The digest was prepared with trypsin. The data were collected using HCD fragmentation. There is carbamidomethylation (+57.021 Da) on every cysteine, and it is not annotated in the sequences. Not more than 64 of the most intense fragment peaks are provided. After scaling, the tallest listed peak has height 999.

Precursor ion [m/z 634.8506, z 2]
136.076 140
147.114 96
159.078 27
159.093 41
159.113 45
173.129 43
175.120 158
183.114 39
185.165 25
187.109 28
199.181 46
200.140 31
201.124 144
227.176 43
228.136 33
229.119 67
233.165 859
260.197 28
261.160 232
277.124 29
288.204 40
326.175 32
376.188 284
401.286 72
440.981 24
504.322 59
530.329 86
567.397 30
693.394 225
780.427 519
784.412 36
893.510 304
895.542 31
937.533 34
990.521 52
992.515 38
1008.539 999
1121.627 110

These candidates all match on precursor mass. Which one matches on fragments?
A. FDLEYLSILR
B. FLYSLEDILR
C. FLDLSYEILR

Best fit: C
b and y ions matched to peaks: 6 for A, 6 for B and 11 for C.

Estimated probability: 99%
Assigned peaks: y1 = 175.120, y2 = 288.204, y3 = 401.286, y4 = 530.329, y5 = 693.394, y6 = 780.427, y7 = 893.510, y8 = 1008.539, y9 = 1121.627, b2 = 261.160, b3 = 376.188, y8-H2O = 990.521, a2 = 233.165, int LS-CO = 173.129, int LS-H2O = 183.114, int IL-CO = 199.181, int LS = 201.124, int IL = 227.176, int LD = 229.119, immonium Y = 136.076